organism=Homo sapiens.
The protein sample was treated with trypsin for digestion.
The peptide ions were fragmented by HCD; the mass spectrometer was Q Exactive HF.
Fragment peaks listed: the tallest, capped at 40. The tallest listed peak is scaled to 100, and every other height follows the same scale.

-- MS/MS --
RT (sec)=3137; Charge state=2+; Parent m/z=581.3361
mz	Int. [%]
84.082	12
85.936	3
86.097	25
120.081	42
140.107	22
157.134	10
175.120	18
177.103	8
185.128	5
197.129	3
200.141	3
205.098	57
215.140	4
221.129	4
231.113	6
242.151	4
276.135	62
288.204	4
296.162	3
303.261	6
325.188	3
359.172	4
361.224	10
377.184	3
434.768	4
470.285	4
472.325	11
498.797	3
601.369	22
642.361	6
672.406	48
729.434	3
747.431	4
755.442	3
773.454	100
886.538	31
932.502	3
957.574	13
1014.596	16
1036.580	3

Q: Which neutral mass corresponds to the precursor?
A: The m/z less the proton mass (1.00728), all multiplied by 2, is 1160.658 Da.

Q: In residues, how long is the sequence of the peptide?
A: It has 10 residues.

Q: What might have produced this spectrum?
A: FGALTAEK(+56.03)LR, probability 90%

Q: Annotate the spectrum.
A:
y6	773.454
b3	276.135
b2	205.098
y5	672.406
imm(F)	120.081
y7	886.538
imm(L/I)	86.097
y4	601.369
y1	175.120
y9	1014.596
y8	957.574
y3	472.325
int(AL-CO)	157.134
a2	177.103
int(AL)	185.128
y8-H2O^2	470.285
int(LT)	215.140
y7-H2O^2	434.768
y2	288.204
int(GAL)	242.151
int(LT-H2O)	197.129
y9-H2O^2	498.797
y6-H2O	755.442

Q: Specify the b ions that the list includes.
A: b2 and b3.

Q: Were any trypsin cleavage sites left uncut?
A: The peptide contains none.

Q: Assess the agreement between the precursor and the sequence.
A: +2.0 ppm, based on a calculated m/z of 581.3350.

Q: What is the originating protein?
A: Acyl-protein thioesterase 2 (LYPLA2, O95372), residues 183 to 192.